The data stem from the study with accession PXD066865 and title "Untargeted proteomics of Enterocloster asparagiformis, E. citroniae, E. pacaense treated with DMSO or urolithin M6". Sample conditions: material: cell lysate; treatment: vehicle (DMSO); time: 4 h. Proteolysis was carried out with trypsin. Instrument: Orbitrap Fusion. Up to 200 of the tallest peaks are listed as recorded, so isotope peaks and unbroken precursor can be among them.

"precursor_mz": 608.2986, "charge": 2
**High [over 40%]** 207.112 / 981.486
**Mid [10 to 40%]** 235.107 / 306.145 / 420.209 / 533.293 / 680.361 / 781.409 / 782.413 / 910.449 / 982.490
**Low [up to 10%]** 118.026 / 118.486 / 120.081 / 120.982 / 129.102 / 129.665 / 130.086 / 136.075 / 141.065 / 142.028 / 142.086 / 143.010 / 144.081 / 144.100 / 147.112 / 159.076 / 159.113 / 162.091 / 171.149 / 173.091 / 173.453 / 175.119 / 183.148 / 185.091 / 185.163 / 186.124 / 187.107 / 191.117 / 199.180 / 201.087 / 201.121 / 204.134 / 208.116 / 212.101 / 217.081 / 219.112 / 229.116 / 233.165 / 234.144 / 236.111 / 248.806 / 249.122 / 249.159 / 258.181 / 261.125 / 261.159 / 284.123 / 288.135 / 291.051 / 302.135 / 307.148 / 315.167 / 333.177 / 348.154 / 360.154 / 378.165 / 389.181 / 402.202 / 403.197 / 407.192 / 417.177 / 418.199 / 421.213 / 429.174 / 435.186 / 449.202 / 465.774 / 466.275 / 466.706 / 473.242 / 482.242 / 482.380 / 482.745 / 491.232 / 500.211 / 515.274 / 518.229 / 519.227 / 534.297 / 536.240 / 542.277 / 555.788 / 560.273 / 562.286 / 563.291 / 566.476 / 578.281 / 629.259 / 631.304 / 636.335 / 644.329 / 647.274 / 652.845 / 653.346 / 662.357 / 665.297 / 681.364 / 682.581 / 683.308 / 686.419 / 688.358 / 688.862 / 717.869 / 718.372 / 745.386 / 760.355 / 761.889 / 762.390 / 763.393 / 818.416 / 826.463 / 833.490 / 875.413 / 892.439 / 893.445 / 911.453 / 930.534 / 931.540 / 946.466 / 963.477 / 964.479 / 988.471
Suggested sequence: SFAETFISEGK, 0.99
Modifications: none | Formula: C55H82N12O19 | Precursor mass error: +0.6 ppm | Backbone bonds with an ion: 9 of 10 | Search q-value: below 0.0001 | Precursor neutral mass: 1214.583 Da | Stretches of unproven order: S1-F2
Fragment ions: immonium F 120.081, y1-H2O 129.102, y1-NH3 130.086, y1 147.112, internal AE-CO 173.091, y2-H2O 186.124, y2-NH3 187.107, internal FA-CO 191.117, internal AE 201.087, internal IS 201.121, y2 204.134, a2 207.112, a2 13C 208.116, internal SE 217.081, internal FA 219.112, internal FI-CO 233.165, b2 235.107, b2 13C 236.111, internal TF 249.122, internal FI 261.159, internal AET-H2O 284.123, b3-H2O 288.135, internal AET 302.135, b3 306.145, b3 13C 307.148, y3-H2O 315.167, y3 333.177, internal FAE 348.154, internal ETF-H2O 360.154, internal ETF 378.165, y4-H2O 402.202, a4 407.192, b4-H2O 417.177, y4 420.209, y4 13C 421.213, b4 435.186, internal FAET 449.202, y9-H2O++ 482.242, y9-H2O++ 13C 482.745, b5-H2O 518.229, b5-H2O 13C 519.227, y5 533.293, y5 13C 534.297, b5 536.240, y6-H2O 662.357, b6-H2O 665.297, y6 680.361, y6 13C 681.364, b6 683.308, y7-H2O 763.393, y7 781.409, y7 13C 782.413, y8-H2O 892.439, y8-H2O 13C 893.445, y8 910.449, y8 13C 911.453, y9-H2O 963.477, y9-H2O 13C 964.479, y9 981.486, y9 13C 982.490